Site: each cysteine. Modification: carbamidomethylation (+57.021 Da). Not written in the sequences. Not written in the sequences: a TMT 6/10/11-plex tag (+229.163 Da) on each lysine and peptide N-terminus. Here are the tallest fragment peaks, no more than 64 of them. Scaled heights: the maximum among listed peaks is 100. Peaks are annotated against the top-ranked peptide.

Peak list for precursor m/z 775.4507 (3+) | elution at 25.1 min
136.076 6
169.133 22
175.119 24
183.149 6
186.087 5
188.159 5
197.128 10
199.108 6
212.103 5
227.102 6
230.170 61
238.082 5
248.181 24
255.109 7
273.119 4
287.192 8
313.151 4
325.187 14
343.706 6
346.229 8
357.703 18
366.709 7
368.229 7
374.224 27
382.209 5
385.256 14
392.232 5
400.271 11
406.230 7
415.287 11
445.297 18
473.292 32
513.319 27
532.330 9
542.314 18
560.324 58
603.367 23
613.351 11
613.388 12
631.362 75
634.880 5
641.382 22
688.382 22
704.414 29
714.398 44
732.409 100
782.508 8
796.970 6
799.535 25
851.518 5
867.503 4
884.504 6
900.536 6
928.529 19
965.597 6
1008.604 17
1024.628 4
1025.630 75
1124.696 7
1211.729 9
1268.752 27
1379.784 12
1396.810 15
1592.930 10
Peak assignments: {"175.12": "y1 +R", "385.26": "y3 +PI", "799.54": "y5 +GK", "400.27": "y5++", "1025.63": "y7 +PE", "513.32": "y7++", "1124.70": "y8 +V", "1211.73": "y9 +S", "1268.75": "y10 +G", "634.88": "y10++", "1396.81": "y11 +Q", "1592.93": "y13 +PV", "796.97": "y13++", "287.19": "b1 +G", "374.22": "b2 +S", "473.29": "b3 +V", "560.32": "b4 +S", "631.36": "b5 +A", "732.41": "b6 +T", "928.53": "b8 +PV", "368.23": "y3-NH3", "782.51": "y5-NH3", "1008.60": "y7-NH3", "1379.78": "y11-NH3", "542.31": "b4-H2O", "613.35": "b5-H2O", "714.40": "b6-H2O", "346.23": "a2", "445.30": "a3", "532.33": "a4", "603.37": "a5", "704.41": "a6", "900.54": "a8", "169.13": "internal PV-CO", "186.09": "internal QG", "197.13": "internal PV", "199.11": "internal TP", "227.10": "internal PE", "255.11": "internal QGS-H2O", "273.12": "internal QGS", "325.19": "internal PVQ", "382.21": "internal PVQG", "415.29": "internal GK", "641.38": "internal PEGK", "851.52": "internal PEGKPI", "230.17": "tag ion"}
Possible identities:
- GSVSATPVQGSVPEGKPIR (99%)
Chemical formula: C96[13C]8H176N26[15N]2O31; Precursor error: +1.6 ppm; Matched intensity: 86%; Protein: ArfGAP with FG repeats 2 (Agfg2, A0A8I6GAX8); Position in protein: 160-178; Species: Rattus norvegicus; Measured neutral mass: 2323.330 Da; Stretches of unproven order: P7-V8, P13-E14, G15-K16, P17-I18

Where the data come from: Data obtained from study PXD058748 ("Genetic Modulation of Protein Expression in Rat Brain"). Sample from Rattus norvegicus. Peptides were generated by digestion with trypsin. The instrument in this experiment was Orbitrap Fusion; ions were fragmented by HCD.